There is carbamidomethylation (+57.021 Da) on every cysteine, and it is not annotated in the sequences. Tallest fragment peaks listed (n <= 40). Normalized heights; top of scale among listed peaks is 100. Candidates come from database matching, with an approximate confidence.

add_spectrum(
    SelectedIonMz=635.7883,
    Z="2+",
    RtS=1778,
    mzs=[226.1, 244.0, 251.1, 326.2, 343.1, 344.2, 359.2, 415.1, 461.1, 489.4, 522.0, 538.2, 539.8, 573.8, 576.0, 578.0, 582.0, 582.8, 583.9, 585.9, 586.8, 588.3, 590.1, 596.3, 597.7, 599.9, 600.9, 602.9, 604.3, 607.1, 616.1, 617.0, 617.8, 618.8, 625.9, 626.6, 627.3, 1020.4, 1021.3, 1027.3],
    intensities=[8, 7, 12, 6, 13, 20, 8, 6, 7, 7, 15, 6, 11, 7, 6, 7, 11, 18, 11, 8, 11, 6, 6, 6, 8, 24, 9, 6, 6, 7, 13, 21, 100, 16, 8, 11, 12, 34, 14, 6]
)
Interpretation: HLADECTEAPK (confidence 60%)
Precursor neutral mass: 1269.562 Da
Peak annotations: 226.1 -> y2-H2O; 244.0 -> y2; 251.1 -> b2; 344.2 -> y6-H2O++; 538.2 -> a5; 626.6 -> precursor-H2O++; 1020.4 -> y9; 1021.3 -> y9 isotope; 1027.3 -> b9

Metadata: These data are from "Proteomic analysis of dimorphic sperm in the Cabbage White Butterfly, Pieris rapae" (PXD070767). Organism: Pieris rapae rapae. The sample: health: wild-caught adult male. Enzymatic digestion was performed using trypsin. Instrument = Orbitrap Fusion Lumos; fragmentation = CID. Fragments were measured at unit resolution, so match them within 0.5 m/z.